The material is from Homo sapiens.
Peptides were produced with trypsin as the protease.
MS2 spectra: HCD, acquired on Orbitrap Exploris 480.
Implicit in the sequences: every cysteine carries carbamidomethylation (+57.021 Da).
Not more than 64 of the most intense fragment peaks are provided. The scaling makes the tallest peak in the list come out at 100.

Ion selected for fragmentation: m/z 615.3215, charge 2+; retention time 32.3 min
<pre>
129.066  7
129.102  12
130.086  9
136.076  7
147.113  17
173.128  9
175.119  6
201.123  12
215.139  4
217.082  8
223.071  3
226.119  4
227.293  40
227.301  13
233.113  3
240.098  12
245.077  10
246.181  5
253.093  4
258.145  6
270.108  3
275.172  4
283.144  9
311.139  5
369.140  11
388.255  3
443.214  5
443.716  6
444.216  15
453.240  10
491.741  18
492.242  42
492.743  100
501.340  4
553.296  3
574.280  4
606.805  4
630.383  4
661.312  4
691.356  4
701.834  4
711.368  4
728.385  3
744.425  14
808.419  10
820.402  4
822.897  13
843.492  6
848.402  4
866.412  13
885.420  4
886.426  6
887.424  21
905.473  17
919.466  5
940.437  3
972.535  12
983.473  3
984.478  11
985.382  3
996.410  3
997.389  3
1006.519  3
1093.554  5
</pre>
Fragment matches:
m/z 147.113: y1
m/z 744.425: y6
m/z 240.098: b2-H2O
m/z 972.535: y8
m/z 129.102: y1-H2O
m/z 369.140: b3-H2O
m/z 130.086: y1-NH3
m/z 258.145: y2-NH3
m/z 843.492: y7
m/z 630.383: y5
m/z 275.172: y2
m/z 606.805: precursor-NH3++
m/z 501.340: y4
m/z 388.255: y3
Rank 1: EQEVNELLQK [0.99]
Modified residues: none
Chemical formula: C52H88N14O20
Monoisotopic mass: 1228.6299 Da
Bond coverage: 8 of 9
Protein's organism: Homo sapiens
Neutral mass: 1228.628 Da
Residues the ladder does not order: E1-Q2